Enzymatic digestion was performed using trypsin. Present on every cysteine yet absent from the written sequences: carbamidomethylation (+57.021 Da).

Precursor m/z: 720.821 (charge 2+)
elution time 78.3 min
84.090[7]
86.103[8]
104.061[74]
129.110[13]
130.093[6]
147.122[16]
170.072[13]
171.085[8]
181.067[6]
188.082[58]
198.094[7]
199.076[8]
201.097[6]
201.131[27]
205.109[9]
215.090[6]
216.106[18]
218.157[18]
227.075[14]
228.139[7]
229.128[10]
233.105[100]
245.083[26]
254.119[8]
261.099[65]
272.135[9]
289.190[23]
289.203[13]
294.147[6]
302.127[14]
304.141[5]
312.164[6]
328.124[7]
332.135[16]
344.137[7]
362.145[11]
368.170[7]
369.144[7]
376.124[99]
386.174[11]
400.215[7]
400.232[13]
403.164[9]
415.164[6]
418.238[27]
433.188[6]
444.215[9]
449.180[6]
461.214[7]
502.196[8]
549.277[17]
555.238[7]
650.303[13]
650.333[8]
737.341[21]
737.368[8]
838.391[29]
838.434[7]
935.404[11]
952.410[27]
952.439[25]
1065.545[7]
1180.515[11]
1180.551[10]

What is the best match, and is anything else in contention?
MEDLNTSTMEAAK (prob. 99%)

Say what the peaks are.
289.190 (y3); 376.124 (b3); 400.215 (y4-H2O); 403.164 (internal MEAA); 549.277 (y5); 737.341 (y7); 838.391 (y8); 935.404 (y9-NH3); 952.439 (y9); 1065.545 (y10); 1180.551 (y11)

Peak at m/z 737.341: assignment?
You are looking at y7 at m/z 737.341, which corresponds to the last 7 residues (STMEAAK), charge 1+.

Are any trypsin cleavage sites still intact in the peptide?
There are none.

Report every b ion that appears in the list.
b3.